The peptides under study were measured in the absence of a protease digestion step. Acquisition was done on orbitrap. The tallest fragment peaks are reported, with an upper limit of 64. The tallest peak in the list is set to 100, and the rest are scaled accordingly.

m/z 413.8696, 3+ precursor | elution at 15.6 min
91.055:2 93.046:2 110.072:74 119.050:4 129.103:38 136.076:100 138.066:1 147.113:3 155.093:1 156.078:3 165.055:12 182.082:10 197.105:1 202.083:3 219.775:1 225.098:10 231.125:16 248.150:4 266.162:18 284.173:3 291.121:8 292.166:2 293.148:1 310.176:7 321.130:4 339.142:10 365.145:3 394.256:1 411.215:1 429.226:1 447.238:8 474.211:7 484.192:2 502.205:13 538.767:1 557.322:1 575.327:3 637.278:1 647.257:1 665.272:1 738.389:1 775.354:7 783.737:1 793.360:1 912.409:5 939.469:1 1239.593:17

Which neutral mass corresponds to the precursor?
The calculation (m/z − 1.00728) × 3 returns 1238.587 Da.

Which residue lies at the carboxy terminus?
Tyrosine, i.e. Y.

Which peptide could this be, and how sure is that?
HSNYYKHKY
Estimated confidence: firm

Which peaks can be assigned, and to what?
110.072: imm. H | 136.076: imm. Y | 182.082: y(1) | 197.105: a(2) | 202.083: internal SN | 225.098: b(2) | 266.162: internal KH | 292.166: y(2)-H2O | 293.148: y(2)-NH3 | 310.176: y(2) | 321.130: b(3)-H2O | 339.142: b(3) | 365.145: internal SNY | 394.256: internal KHK | 429.226: y(3)-H2O | 447.238: y(3) | 474.211: a(4) | 484.192: b(4)-H2O | 502.205: b(4) | 557.322: y(4)-H2O | 575.327: y(4) | 637.278: a(5) | 647.257: b(5)-H2O | 665.272: b(5) | 738.389: y(5) | 775.354: b(6)-H2O | 793.360: b(6) | 912.409: b(7)-H2O | 1239.593: parent

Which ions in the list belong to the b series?
b2, b3, b4, b5 and b6.

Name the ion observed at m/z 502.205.
The identity of the m/z 502.205 peak is b(4): the first 4 residues (HSNY), charge 1+.

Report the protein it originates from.
Ubiquinol-cytochrome c reductase complex assembly factor 2 (UQCC2, Q9BRT2), residues 64 to 72.